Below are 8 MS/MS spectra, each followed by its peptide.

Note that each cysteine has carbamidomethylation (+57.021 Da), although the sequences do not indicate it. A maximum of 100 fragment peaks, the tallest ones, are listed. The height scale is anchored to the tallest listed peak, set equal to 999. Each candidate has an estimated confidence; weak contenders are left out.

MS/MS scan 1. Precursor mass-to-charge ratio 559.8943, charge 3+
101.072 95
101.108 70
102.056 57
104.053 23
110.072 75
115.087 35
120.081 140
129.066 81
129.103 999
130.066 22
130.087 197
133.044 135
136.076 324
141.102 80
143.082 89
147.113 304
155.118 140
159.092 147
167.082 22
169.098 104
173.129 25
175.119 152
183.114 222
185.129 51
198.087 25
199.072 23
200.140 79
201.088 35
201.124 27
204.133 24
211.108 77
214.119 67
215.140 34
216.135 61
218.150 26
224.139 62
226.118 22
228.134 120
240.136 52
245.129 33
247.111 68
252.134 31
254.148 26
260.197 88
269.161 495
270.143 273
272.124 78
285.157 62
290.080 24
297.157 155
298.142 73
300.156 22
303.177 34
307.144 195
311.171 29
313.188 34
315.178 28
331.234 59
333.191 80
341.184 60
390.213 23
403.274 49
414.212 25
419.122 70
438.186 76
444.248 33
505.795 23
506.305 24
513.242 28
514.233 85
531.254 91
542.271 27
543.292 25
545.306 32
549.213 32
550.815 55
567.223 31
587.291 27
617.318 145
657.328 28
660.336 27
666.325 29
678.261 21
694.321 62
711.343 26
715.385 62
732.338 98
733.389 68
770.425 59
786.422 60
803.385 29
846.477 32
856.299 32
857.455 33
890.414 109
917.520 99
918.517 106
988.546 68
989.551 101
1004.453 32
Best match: KWSEYQCEEMCK - 99%
Peak annotations: Q immonium (101.07), a1 (101.11), E immonium (102.06), M immonium (104.05), y1-18 (129.10), y1-17 (130.09), C(cam) immonium (133.04), Y immonium (136.08), y1 (147.11), W immonium (159.09), y2 (307.14), b2 (315.18), int CEE (419.12), y3 (438.19), b4-18 (513.24), b4-17 (514.23), b4 (531.25), y4-18 (549.21), y4 (567.22), a5 (666.33), y5-18 (678.26), b5 (694.32), y6 (856.30)

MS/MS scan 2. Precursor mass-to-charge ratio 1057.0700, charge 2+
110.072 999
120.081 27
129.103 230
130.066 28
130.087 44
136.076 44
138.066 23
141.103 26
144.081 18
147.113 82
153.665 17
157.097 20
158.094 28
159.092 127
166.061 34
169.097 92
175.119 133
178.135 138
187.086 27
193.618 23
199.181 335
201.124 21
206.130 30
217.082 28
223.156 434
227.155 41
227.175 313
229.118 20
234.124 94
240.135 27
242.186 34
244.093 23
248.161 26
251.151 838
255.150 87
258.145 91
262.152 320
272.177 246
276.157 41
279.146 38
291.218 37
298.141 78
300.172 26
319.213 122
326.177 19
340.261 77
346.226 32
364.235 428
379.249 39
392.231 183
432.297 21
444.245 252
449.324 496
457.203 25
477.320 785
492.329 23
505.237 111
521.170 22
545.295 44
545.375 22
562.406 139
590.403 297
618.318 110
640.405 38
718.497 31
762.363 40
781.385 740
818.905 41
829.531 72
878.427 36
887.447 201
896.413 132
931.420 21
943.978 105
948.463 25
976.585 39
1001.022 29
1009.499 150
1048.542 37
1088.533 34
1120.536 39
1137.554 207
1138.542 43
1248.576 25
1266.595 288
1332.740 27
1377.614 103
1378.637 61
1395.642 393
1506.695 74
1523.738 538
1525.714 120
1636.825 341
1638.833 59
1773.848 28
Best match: IILHLKEEQLDYLNESR - 99%
Peak annotations: H immonium (110.07), Y immonium (136.08), y1-17 (158.09), y1 (175.12), a2 (199.18), int LD-28 (201.12), int ES (217.08), int LH-28 (223.16), b2 (227.18), int LD (229.12), int KE-18 (240.14), int LK (242.19), int NE (244.09), int LH (251.15), int KE (258.15), y2 (262.15), b3 (340.26), int ILH (364.24), a4 (449.32), b4 (477.32), int LHLK (492.33), y4 (505.24), a5 (562.41), b5 (590.40), y5 (618.32), b6 (718.50), y12(2+) (762.36), y6 (781.39), y13(2+) (818.91), b7-18 (829.53), y14-18(2+) (878.43), y14(2+) (887.45), y7 (896.41), y15(2+) (943.98), b8 (976.59), y8 (1009.50), parent-17(2+) (1048.54), y9-17 (1120.54), y9 (1137.55), y10-18 (1248.58), y10 (1266.60), b11 (1332.74), y11-18 (1377.61), y11 (1395.64), y12-17 (1506.70), y12 (1523.74), y13 (1636.83)

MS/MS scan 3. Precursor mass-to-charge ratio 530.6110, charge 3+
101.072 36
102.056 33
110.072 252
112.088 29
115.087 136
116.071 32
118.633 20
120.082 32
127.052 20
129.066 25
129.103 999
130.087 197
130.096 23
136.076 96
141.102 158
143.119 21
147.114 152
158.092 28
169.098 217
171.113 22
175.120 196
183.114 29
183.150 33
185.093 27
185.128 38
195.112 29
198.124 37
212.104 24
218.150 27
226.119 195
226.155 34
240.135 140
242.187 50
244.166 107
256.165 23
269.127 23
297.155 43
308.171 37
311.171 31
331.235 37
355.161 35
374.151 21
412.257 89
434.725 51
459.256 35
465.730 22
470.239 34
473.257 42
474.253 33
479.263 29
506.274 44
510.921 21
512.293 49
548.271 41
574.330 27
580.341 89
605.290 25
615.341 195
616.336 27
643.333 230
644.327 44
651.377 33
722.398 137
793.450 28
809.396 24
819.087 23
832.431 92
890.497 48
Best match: RVYSHPQAFGQTAK - 90%
Peak annotations: Q immonium (101.07), H immonium (110.07), R-17 immonium (112.09), F immonium (120.08), y1-18 (129.10), y1-17 (130.09), Y immonium (136.08), y1 (147.11), y2 (218.15), int PQA (297.16), b7(2+) (434.73), b8(2+) (470.24), y9(2+) (474.25), b4 (506.27), a5 (615.34), b5 (643.33), y8-18 (832.43)

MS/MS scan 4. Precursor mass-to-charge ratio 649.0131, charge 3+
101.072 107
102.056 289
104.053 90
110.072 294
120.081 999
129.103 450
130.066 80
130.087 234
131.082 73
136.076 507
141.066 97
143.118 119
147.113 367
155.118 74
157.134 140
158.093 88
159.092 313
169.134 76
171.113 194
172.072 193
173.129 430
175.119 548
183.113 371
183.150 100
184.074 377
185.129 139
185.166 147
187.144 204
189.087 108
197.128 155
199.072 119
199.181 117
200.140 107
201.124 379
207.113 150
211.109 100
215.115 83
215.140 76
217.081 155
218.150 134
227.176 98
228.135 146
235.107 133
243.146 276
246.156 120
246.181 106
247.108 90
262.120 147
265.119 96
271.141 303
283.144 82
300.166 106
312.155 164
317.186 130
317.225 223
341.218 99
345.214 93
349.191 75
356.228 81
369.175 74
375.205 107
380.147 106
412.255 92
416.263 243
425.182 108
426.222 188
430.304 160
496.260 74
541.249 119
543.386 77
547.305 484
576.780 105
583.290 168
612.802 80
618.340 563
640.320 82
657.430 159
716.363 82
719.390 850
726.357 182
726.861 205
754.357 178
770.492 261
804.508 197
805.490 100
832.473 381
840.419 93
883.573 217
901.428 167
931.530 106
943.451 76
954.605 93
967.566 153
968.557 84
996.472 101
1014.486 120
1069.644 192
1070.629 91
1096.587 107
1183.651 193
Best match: GGGVIQGSASEAVLTAMVAAR - 99%
Peak annotations: Q immonium (101.07), E immonium (102.06), M immonium (104.05), y1-17 (158.09), b3 (172.07), y1 (175.12), a4 (243.15), y2 (246.16), b4 (271.14), y3-17 (300.17), int VIQ (341.22), y4 (416.26), y5 (547.31), y6 (618.34), y7 (719.39), y8 (832.47), b11 (943.45), b12-18 (996.47), b12 (1014.49)

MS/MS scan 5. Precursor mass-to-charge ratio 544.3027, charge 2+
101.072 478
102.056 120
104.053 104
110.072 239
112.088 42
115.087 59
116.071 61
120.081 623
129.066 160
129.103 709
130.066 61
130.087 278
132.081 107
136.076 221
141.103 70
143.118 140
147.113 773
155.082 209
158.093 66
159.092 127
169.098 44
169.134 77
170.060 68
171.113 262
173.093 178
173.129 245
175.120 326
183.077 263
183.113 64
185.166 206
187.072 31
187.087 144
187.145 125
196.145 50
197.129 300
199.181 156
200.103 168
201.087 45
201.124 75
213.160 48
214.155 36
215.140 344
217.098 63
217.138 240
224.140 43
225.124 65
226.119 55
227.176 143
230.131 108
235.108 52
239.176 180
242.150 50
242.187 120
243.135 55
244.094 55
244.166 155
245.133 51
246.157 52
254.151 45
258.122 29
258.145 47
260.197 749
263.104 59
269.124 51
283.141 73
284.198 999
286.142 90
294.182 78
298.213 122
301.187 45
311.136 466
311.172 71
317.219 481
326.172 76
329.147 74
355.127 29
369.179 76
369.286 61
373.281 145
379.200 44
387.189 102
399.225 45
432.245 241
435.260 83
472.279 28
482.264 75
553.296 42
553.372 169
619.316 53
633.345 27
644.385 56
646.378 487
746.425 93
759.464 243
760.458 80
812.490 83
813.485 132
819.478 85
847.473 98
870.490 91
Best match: EAQITIDGLK - 99%
Peak annotations: Q immonium (101.07), a1 (102.06), y1-18 (129.10), y1-17 (130.09), y1 (147.11), a2 (173.09), b2-18 (183.08), b2 (201.09), y2-18 (242.19), y2 (260.20), int IDG (286.14), b3-18 (311.14), y3 (317.22), b3 (329.15), int TIDG (387.19), int IDGL (399.23), y4 (432.25), y8-18(2+) (435.26), y6 (646.38), y7 (759.46), y8-17 (870.49)

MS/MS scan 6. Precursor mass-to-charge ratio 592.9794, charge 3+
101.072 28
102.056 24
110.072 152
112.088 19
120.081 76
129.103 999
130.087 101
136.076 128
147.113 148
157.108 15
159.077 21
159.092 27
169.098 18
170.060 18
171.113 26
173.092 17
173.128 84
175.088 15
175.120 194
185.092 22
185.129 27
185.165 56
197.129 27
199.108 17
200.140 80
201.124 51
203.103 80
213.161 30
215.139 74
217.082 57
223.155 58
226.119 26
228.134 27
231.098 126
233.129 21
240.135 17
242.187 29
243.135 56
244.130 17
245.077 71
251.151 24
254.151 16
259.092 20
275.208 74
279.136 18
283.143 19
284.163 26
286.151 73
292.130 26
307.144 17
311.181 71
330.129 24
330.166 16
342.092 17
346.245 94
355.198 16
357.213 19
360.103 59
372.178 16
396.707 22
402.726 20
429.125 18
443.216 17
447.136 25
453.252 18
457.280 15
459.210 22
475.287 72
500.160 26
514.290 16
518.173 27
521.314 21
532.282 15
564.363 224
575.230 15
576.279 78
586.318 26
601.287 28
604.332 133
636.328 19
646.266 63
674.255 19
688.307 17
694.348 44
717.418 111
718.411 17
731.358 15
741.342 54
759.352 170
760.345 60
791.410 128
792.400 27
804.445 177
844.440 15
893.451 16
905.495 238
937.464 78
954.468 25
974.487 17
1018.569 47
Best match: IKDEDSALTSLEEAKK - 99%
Peak annotations: E immonium (102.06), y1-18 (129.10), y1-17 (130.09), y1 (147.11), b2 (242.19), y2 (275.21), int EEA (330.13), int SLE (330.17), int DED-18 (342.09), y3 (346.25), b3 (357.21), int DED (360.10), int LEE (372.18), y7(2+) (402.73), int LEEA (443.22), int DEDS (447.14), y8(2+) (453.25), y4-18 (457.28), int SLEE (459.21), y4 (475.29), y5-18 (586.32), b5 (601.29), y5 (604.33), b6 (688.31), y6 (717.42), a7 (731.36), b7-18 (741.34), b7 (759.35), y7 (804.45), y8 (905.50), y9 (1018.57)

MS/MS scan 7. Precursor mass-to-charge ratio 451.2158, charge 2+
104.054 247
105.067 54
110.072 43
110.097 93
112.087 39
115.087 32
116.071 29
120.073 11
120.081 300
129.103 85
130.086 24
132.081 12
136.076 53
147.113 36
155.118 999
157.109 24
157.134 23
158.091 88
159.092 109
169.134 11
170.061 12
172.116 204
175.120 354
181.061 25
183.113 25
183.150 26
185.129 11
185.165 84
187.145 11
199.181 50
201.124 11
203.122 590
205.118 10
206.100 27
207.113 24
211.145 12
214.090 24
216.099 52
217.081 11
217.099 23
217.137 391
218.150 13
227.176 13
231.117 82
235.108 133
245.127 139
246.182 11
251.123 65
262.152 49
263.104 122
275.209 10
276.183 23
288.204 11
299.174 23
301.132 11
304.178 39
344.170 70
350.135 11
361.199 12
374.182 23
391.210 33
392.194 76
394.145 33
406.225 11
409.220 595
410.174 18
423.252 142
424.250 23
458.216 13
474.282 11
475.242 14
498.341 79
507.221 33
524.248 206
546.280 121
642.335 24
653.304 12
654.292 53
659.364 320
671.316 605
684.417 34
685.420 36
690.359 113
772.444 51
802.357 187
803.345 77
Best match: VMFDFSR - 99%
Peak annotations: M immonium (104.05), R-17 immonium (112.09), F immonium (120.08), y1-18 (157.11), y1-17 (158.09), y1 (175.12), a2 (203.12), int FS-28 (207.11), int FS-18 (217.10), b2 (231.12), int FS (235.11), y2-17 (245.13), y2 (262.15), int FD (263.10), int DFS (350.14), y3-18 (391.21), y3-17 (392.19), int MFD (394.15), y3 (409.22), int FDF (410.17), y4-17 (507.22), y4 (524.25), y5-18 (653.30), y5-17 (654.29), y5 (671.32), y6 (802.36)

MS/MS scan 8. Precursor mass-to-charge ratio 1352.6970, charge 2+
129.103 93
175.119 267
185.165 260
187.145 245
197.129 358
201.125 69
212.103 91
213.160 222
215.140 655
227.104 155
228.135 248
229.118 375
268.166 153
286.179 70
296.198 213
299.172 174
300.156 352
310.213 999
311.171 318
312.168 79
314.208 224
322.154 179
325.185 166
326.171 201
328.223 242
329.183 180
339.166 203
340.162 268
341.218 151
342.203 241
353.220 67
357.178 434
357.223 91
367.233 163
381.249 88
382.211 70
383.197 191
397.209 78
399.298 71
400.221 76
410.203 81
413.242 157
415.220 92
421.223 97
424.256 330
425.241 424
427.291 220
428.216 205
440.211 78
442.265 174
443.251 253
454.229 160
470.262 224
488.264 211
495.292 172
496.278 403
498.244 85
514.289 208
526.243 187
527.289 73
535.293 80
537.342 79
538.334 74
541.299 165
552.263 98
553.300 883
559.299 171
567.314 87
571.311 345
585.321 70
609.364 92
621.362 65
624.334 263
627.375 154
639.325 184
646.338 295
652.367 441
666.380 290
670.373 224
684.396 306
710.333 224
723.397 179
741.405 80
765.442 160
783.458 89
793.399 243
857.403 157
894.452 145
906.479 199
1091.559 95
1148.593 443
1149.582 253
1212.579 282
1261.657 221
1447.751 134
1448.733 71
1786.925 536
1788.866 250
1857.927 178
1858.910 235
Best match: ITIVEAGVAPGGGAWLGGQLFSAMVM[+15.9949]R - 98%
Peak annotations: y1 (175.12), a2 (187.15), b2-18 (197.13), int PGG (212.10), b2 (215.14), int AGV (228.14), int VAP (268.17), int TIV-18 (296.20), int GQL (299.17), int VEA (300.16), b3-18 (310.21), int TIV (314.21), y2 (322.15), int GVAP (325.19), b3 (328.22), int PGGGA (340.16), int IVE (342.20), int VEAG (357.18), y3-64 (357.22), a4 (399.30), int IVEA (413.24), y3 (421.22), b4 (427.29), int TIVE (443.25), y4-64 (488.26), int PGGGAW (526.24), y4 (552.26), y5-64 (559.30), b6-18 (609.36), b6 (627.38), y6-64 (646.34), b7-18 (666.38), b7 (684.40), y6 (710.33), b8 (783.46), y7-64 (793.40), y7 (857.40), y11-64 (1148.59), y11 (1212.58), y13-64 (1447.75)

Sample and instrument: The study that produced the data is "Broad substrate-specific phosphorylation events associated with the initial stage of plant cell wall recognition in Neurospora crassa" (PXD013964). In terms of species, the sample is from Neurospora crassa. The sample: strain: FGSC 2489; genotype: wild type; medium: Vogel's salts, pre-grown on 2% sucrose; treatment: D-xylose; dose: 2 mM; time: 2 minute. Digestion enzyme: trypsin. MS used: Q Exactive.